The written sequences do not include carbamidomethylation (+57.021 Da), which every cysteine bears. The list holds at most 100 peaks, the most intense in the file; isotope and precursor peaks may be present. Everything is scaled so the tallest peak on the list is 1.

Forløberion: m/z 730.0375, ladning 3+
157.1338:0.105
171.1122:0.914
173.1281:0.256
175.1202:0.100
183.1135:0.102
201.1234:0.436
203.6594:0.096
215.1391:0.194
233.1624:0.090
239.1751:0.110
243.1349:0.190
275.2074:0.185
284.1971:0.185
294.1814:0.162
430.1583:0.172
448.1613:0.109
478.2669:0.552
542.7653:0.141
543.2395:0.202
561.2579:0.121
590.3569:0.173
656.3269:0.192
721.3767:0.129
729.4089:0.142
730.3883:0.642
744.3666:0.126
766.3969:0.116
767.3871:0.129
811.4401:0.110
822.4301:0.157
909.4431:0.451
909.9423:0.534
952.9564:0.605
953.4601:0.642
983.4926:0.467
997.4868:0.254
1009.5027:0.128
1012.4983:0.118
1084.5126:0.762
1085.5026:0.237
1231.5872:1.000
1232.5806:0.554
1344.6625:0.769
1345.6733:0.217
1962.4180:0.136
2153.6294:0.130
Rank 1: GILSGTSDLLFSYDESEVKK
Chance of being right: 0.90
Formula: C97H154N22O35
Monoisotopic mass: 2187.0947 Da
Error: -1.8 ppm
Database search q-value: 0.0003
Neutral mass: 2187.091 Da
Residues whose order the peaks leave open: G1-I2, G5-L9, Y13-E15, S16-V18
Interpreted peaks: b2+ = 171.1122, int. LS-CO = 173.1281, int. LS-H2O = 183.1135, int. LS = 201.1234, y2+ = 275.2074, b3+ = 284.1971, y9++ = 542.7653, y5+ = 590.3569, y16++ = 909.4431, y16++ isotope = 909.9423, y17++ = 952.9564, y17++ isotope = 953.4601, y8+ = 997.4868, y18++ = 1009.5027, b19-H2O++ = 1012.4983, y9+ = 1084.5126, y10+ = 1231.5872, y10+ isotope = 1232.5806, y11+ = 1344.6625, y11+ isotope = 1345.6733

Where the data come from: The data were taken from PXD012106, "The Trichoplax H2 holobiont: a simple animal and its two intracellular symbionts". This sample is of Trichoplax sp. H2 origin. The peptides result from digestion with trypsin. Instrument: Q Exactive (fragmentation by HCD).